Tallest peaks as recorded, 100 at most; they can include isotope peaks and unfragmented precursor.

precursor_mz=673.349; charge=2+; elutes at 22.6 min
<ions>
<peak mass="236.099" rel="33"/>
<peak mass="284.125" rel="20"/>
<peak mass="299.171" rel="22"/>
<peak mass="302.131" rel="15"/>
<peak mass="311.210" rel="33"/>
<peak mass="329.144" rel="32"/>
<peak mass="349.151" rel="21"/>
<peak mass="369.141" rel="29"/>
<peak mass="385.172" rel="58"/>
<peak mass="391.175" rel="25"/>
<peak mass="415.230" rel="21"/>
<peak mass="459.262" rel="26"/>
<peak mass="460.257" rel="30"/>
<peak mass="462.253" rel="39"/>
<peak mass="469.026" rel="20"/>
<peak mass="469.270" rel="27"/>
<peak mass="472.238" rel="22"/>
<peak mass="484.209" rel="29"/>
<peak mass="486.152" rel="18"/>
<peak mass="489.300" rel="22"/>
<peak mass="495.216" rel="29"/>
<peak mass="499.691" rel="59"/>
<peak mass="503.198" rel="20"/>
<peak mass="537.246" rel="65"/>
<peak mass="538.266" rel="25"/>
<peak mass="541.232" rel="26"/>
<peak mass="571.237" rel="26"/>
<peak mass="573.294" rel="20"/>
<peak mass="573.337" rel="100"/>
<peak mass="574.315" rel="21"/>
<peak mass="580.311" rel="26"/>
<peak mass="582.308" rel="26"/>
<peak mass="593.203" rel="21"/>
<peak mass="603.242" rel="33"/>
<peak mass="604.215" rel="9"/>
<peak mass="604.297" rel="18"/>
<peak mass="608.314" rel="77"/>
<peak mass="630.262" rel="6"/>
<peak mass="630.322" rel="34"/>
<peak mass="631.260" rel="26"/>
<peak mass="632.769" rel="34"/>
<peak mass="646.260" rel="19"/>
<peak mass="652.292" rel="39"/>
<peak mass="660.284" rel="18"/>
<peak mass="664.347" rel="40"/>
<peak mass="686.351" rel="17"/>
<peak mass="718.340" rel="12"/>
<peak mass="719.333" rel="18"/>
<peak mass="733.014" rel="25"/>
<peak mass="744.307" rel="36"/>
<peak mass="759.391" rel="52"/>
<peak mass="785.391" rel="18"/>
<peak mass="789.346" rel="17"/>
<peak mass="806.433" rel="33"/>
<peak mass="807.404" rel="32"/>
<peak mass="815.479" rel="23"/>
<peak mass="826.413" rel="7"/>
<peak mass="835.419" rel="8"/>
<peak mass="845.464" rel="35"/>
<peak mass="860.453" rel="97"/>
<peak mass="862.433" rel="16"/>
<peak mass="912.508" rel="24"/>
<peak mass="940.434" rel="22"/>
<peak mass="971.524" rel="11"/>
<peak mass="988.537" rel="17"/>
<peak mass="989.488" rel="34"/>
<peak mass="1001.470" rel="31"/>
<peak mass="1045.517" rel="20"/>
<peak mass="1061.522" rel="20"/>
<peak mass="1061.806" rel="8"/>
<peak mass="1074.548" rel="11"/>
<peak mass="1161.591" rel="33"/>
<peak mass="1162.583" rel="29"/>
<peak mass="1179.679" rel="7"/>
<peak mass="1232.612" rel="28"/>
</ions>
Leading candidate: IATAETDAIN[Deamidated]AVR (prob. 90%)
Calculated monoisotopic mass: 1344.6885 Da
Cleavages seen: 8 of 12
From protein: ATP synthase subunit b 2 (atpF2, Q2YMC4)
Species: Brucella abortus
Stretches of unproven order: T3-A4, D7-A8, A11-R13
Annotation:
573.337: y5
860.453: y8
759.391: y7
664.347: prec-H2O++
989.488: y9
1161.591: y11
1001.470: b10
460.257: y4
1232.612: y12

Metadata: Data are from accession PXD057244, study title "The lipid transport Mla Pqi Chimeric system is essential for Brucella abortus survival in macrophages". Organism of origin: Brucella abortus. The study characterises Mpc, a lipid transport complex with homology to the Mla and Pqi systems, in Brucella abortus, looking at its roles in envelope stress tolerance, macrophage survival and outer membrane vesicle lipid composition. This proteomics dataset is a Strep-tag pull-down of MpcA from a strain carrying chromosomal MpcA-StrepTag, used to identify its interaction partners. Conditions of this sample: material: cell lysate; extract: Strep-tag affinity pull-down of MpcA (MagStrep XT beads). The protease here was trypsin. For these measurements the instrument was timsTOF Pro.